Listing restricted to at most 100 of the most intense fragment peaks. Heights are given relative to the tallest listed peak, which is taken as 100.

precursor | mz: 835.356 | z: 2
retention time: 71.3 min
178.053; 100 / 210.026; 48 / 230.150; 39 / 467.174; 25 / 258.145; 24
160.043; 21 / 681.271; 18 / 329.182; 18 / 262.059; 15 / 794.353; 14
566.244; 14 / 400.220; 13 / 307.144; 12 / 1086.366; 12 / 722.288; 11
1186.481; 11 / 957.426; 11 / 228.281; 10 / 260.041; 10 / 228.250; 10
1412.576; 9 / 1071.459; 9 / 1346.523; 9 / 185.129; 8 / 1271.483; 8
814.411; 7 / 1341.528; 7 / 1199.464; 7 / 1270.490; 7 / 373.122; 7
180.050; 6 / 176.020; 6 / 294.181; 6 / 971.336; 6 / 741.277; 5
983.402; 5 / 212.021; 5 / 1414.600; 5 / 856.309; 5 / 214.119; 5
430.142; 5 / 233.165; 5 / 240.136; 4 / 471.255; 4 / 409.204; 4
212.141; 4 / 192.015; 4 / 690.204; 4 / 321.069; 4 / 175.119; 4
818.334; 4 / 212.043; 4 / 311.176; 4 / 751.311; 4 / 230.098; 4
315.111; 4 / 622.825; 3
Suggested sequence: (cam)-SLAAAIDDDC(cam)GDDFK, probability 0.70
Measured neutral mass: 1668.697 Da
Fragment assignments: 214.119: internal-AAA | 230.150: a2 | 240.136: b2-H2O | 258.145: b2 | 294.181: y2 | 311.176: b3-H2O | 329.182: b3 | 400.220: b4 | 409.204: y3 | 471.255: b5 | 741.277: y6 | 856.309: y7 | 971.336: y8 | 1086.366: y9 | 1199.464: y10 | 1270.490: y11 | 1271.483: y11+i | 1341.528: y12 | 1412.576: y13

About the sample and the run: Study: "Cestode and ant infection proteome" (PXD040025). In terms of species, the sample is from Temnothorax nylanderi. The study asks how the cestode Anomotaenia brevis changes its ant intermediate host Temnothorax nylanderi, which lives longer and changes behaviour and colour when infected. Haemolymph proteomes of infected ants and uninfected ants were compared to find parasite-secreted proteins and shifts in host proteins. Proteolytic enzyme: trypsin. MS2 spectra: HCD, acquired on Q Exactive HF.